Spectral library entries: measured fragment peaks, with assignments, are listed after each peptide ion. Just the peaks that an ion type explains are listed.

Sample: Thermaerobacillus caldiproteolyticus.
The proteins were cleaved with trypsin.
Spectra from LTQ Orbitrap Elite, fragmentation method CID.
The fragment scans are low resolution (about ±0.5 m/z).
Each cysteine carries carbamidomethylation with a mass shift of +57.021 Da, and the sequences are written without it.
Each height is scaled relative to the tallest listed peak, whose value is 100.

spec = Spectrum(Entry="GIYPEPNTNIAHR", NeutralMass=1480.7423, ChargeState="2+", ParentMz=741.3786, peak_list={334.05: (2, "b(3)"), 383.19: (4, "y(3)"), 461.78: (29, "y(8)++"), 496.20: (4, "y(4)"), 532.28: (2, "a(5)"), 560.24: (4, "b(5)"), 574.91: (100, "y(10)++"), 593.31: (3, "y(5)-NH3"), 610.31: (4, "y(5)"), 656.48: (55, "y(11)++"), 711.32: (4, "y(6)"), 712.33: (2, "y(6) 13C"), 732.25: (18, "precursor-H2O++"), 922.44: (35, "y(8)"), 923.49: (14, "y(8) 13C"), 1051.50: (4, "y(9)"), 1148.54: (29, "y(10)"), 1149.53: (14, "y(10) 13C"), 1307.62: (3, "b(12)")})
Confidence: near certain

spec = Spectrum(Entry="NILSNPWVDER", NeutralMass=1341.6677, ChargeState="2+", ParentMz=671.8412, peak_list={200.10: (16, "a(2)"), 228.05: (25, "b(2)"), 304.15: (12, "y(2)"), 341.21: (25, "b(3)"), 411.21: (8, "b(4)-NH3"), 419.22: (19, "y(3)"), 420.18: (4, "y(3) 13C"), 428.24: (8, "b(4)"), 518.30: (6, "y(4)"), 524.29: (24, "b(5)-H2O"), 542.28: (14, "b(5)"), 614.73: (27, "y(10)++"), 639.37: (6, "b(6)"), 663.05: (15, "precursor-H2O++"), 801.43: (95, "y(6)"), 802.43: (29, "y(6) 13C"), 907.49: (12, "b(8)-NH3"), 908.67: (4, "b(8)-NH3 13C"), 915.50: (31, "y(7)"), 916.49: (12, "y(7) 13C"), 924.59: (6, "b(8)"), 1002.55: (58, "y(8)"), 1003.72: (18, "y(8) 13C"), 1115.63: (100, "y(9)"), 1116.65: (36, "y(9) 13C")})
Confidence: near certain

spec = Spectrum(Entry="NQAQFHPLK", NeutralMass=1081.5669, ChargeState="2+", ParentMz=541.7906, peak_list={225.99: (23, "b(2)-NH3"), 243.05: (31, "b(2)"), 260.16: (5, "y(2)"), 297.11: (9, "b(3)-NH3"), 314.11: (17, "b(3)"), 339.26: (5, "y(3)-H2O"), 357.17: (75, "y(3)"), 358.36: (17, "y(3) 13C"), 425.23: (5, "b(4)-NH3"), 442.14: (12, "b(4)"), 484.80: (14, "y(8)++"), 494.31: (19, "y(4)"), 495.27: (7, "y(4) 13C"), 589.24: (10, "b(5)"), 641.34: (32, "y(5)"), 642.38: (9, "y(5) 13C"), 726.32: (66, "b(6)"), 727.33: (22, "b(6) 13C"), 752.40: (7, "y(6)-NH3"), 769.47: (41, "y(6)"), 770.42: (16, "y(6) 13C"), 840.46: (100, "y(7)"), 841.48: (43, "y(7) 13C"), 936.48: (18, "b(8)"), 937.54: (8, "b(8) 13C")})
Confidence: near certain

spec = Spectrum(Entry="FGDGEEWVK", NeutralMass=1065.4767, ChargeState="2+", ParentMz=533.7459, peak_list={177.21: (9, "a(2)"), 205.00: (26, "b(2)"), 246.26: (8, "y(2)"), 320.05: (22, "b(3)"), 359.13: (3, "b(4)-H2O"), 377.01: (9, "b(4)"), 432.20: (26, "y(3)"), 433.19: (7, "y(3) 13C"), 488.21: (9, "b(5)-H2O"), 506.26: (13, "b(5)"), 507.38: (3, "b(5) 13C"), 524.81: (100, "precursor-H2O++"), 561.33: (28, "y(4)"), 562.36: (7, "y(4) 13C"), 635.32: (7, "b(6)"), 690.37: (13, "y(5)"), 747.37: (43, "y(6)"), 748.38: (18, "y(6) 13C"), 821.33: (4, "b(7)"), 862.40: (75, "y(7)"), 863.40: (34, "y(7) 13C"), 901.44: (5, "y(8)-H2O"), 919.42: (57, "y(8)")})
Confidence: near certain